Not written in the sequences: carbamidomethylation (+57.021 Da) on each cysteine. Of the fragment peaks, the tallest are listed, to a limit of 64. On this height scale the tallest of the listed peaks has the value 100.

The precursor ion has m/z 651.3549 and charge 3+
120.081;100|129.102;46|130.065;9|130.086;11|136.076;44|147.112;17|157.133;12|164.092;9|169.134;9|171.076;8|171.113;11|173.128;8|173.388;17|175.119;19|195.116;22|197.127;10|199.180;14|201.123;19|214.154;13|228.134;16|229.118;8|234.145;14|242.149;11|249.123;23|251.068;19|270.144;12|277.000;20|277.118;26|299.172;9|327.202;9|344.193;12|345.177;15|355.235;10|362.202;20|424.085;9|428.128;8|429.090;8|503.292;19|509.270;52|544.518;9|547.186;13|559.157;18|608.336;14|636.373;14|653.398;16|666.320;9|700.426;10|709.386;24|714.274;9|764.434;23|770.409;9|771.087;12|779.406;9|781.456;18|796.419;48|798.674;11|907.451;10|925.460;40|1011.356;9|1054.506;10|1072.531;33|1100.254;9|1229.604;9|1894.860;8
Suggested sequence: QILINAAGVFESTVFQSK
Probability correct: 0.99
Next best: nothing close
PTMs: none | Molecular formula: C89H142N22O27 | Monoisotopic mass: 1951.0415 Da | Precursor error: +0.7 ppm | Share of listed intensity explained: 59% | Order taken from the database: Q1-I2, I4-A6, A7-G8
What each peak is:
120.081;100 "imm. F"|129.102;46 "y1-H2O"|130.065;9 "?"|130.086;11 "y1-NH3"|136.076;44 "?"|147.112;17 "y1"|157.133;12 "?"|164.092;9 "?"|169.134;9 "?"|171.076;8 "?"|171.113;11 "?"|173.128;8 "internal-TV-CO"|173.388;17 "?"|175.119;19 "?"|195.116;22 "?"|197.127;10 "?"|199.180;14 "?"|201.123;19 "internal-TV"|214.154;13 "a2"|228.134;16 "internal-IN"|229.118;8 "?"|234.145;14 "y2"|242.149;11 "b2"|249.123;23 "internal-FE-CO"|251.068;19 "?"|270.144;12 "?"|277.000;20 "?"|277.118;26 "internal-FE"|299.172;9 "internal-INA"|327.202;9 "?"|344.193;12 "y3-H2O"|345.177;15 "y3-NH3"|355.235;10 "b3"|362.202;20 "y3"|424.085;9 "?"|428.128;8 "?"|429.090;8 "?"|503.292;19 "?"|509.270;52 "y4"|544.518;9 "?"|547.186;13 "?"|559.157;18 "?"|608.336;14 "y5"|636.373;14 "b6-NH3"|653.398;16 "b6"|666.320;9 "?"|700.426;10 "?"|709.386;24 "y6"|714.274;9 "?"|764.434;23 "b8-NH3"|770.409;9 "?"|771.087;12 "?"|779.406;9 "?"|781.456;18 "b8"|796.419;48 "y7"|798.674;11 "?"|907.451;10 "y8-H2O"|925.460;40 "y8"|1011.356;9 "?"|1054.506;10 "?"|1072.531;33 "y9"|1100.254;9 "?"|1229.604;9 "?"|1894.860;8 "?"

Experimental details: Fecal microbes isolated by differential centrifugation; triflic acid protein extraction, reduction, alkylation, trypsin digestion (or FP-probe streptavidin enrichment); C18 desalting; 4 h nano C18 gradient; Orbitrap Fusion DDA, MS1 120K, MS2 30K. Conditions of this sample: organism: human gut microbiota; material: fecal microbes (stool). Enzyme: trypsin. MS/MS on Orbitrap Fusion, fragmentation by HCD.